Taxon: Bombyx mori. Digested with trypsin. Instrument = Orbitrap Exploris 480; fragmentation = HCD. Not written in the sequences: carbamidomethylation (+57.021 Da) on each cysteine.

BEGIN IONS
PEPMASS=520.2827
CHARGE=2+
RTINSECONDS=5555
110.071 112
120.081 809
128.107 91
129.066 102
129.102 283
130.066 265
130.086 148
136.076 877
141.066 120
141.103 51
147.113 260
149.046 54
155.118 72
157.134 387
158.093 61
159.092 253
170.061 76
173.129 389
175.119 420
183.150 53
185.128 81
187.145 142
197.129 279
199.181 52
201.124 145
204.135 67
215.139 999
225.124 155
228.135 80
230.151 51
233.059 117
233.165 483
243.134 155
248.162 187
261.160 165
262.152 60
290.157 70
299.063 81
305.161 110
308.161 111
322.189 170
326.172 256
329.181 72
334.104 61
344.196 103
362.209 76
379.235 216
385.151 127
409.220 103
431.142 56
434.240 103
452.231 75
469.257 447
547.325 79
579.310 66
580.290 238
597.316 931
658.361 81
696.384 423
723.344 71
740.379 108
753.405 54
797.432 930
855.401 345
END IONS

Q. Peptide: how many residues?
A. 8 residues.

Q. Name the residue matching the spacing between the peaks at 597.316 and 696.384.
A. It works out to 99.068, which fits valine (V) (residue mass 99.068).

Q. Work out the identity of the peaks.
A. y1 +R at 175.119, y2 +F at 322.189, y3 +F at 469.257, y4 +Q at 597.316, y5 +V at 696.384, y6 +T at 797.432, b2 +EL at 243.134, y1-NH3 at 158.093, y2-NH3 at 305.161, y3-NH3 at 452.231, y4-NH3 at 580.290, b2-H2O at 225.124, b3-H2O at 326.172, a2 at 215.139, int TV-CO at 173.129, int TV at 201.124, int VQ at 228.135, int TVQ at 329.181, Imm-F at 120.081

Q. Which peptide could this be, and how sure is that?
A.
#1 ELTVQFFR (secure)

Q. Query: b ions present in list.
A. b2.

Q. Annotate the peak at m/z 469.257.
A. Identity of m/z 469.257: y3 - the last 3 residues (FFR), charge 1+.